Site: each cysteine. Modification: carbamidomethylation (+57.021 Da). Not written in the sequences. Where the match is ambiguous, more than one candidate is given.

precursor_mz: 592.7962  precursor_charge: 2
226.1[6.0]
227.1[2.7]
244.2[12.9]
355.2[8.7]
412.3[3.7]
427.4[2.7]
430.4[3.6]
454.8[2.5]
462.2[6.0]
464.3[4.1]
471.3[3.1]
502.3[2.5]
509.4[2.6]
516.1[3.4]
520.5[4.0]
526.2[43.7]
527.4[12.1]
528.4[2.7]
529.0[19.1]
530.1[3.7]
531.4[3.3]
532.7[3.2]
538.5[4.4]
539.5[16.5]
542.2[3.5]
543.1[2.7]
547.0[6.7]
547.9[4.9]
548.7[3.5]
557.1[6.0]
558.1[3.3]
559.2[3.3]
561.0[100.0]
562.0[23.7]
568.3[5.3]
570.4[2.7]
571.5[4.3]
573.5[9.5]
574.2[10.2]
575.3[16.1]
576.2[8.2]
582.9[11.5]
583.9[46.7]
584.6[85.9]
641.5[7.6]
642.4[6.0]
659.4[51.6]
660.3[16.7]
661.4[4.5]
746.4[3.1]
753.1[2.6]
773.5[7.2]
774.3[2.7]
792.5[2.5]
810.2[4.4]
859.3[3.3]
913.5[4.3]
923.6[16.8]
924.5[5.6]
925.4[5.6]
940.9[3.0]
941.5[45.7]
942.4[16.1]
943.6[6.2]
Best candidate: QRVCDNPAPK
Match probability: 0.99
Calculated monoisotopic mass: 1183.5768 Da
Order taken from the database: R2-D5, P7-A8, P9-K10
Annotation: y2 (244.2) | y4 (412.3) | y5-NH3 (509.4) | y5 (526.2) | y9++ (529.0) | parent-H2O++ (583.9) | b5 (659.4) | b5 iso1 (660.3) | b6 (773.5) | b8-H2O (923.6) | b8 (941.5) | b8 iso1 (942.4)

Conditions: Organism of origin: Mus musculus. Experimental condition: run type: fraction series; material: bone marrow-derived macrophage conditioned medium; medium: serum-free medium; time: 24 hours culture; extract: SDS-PAGE gel slices, in-gel trypsin digest. Enzyme: trypsin. The peptides were measured on LTQ Orbitrap. Fragments were measured at unit resolution, so match them within 0.5 m/z.